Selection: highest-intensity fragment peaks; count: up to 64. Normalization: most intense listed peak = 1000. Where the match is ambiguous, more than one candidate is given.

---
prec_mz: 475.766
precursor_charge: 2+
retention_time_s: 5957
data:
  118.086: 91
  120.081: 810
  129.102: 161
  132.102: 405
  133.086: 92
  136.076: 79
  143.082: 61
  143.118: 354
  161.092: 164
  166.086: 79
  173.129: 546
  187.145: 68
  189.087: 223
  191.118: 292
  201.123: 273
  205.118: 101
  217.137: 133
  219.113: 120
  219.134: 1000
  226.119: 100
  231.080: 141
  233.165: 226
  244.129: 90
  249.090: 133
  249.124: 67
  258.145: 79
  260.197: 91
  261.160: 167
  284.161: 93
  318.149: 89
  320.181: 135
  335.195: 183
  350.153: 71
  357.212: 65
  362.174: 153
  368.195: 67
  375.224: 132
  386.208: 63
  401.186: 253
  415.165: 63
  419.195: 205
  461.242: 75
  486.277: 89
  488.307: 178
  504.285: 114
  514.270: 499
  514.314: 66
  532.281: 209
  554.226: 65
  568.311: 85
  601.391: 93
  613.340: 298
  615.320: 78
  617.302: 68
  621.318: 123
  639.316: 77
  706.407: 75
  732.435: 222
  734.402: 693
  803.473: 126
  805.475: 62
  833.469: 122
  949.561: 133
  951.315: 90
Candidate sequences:
* GLM[+15.9949]TIVTSL - firm
Mods: oxidation on M3 | Share of listed intensity explained: 36% | Species: Homo sapiens
Fragment matches: 132.102 (y_1) | 219.134 (y_2) | 320.181 (y_3) | 318.149 (b_3) | 419.195 (b_4) | 532.281 (b_5) | 201.123 (y_2-H2O) | 401.186 (b_4-H2O) | 514.270 (b_5-H2O) | 613.340 (b_6-H2O) | 143.118 (a_2) | 504.285 (a_5) | 362.174 (internal-LM[+15.9949]T) | 461.242 (internal-M[+15.9949]TIV)

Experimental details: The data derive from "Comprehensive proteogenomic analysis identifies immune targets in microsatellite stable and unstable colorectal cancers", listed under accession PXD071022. Organism(s): Homo sapiens. Conditions of this sample: material: primary tumor tissue (colon); clinical group: colorectal adenocarcinoma; extract: HLA class I peptides (W6/32 immunoprecipitation). Protease: none. Spectra were acquired on Orbitrap Ascend.